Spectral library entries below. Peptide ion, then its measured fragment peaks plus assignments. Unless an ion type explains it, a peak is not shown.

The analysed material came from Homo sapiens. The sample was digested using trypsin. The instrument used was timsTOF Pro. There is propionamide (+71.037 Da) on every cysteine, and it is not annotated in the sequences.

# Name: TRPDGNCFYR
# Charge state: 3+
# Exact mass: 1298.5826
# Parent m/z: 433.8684
241.128 , 12 (b2-17)
258.155 , 11 (b2)
321.155 , 24 (b6^2)
338.185 , 64 (y2)
468.224 , 9 (y3-17)
470.239 , 47 (b4)
485.252 , 100 (y3)
527.259 , 68 (b5)
591.266 , 15 (y9-17^2)
613.307 , 29 (a6)
623.286 , 10 (b6-18)
624.269 , 12 (b6-17)
641.298 , 86 (b6)
659.292 , 52 (y4)
756.309 , 8 (y5-17)
798.321 , 18 (b7-17)
815.350 , 14 (b7)
928.361 , 10 (y7-17)
945.382 , 7 (y7)
Estimated probability: 99%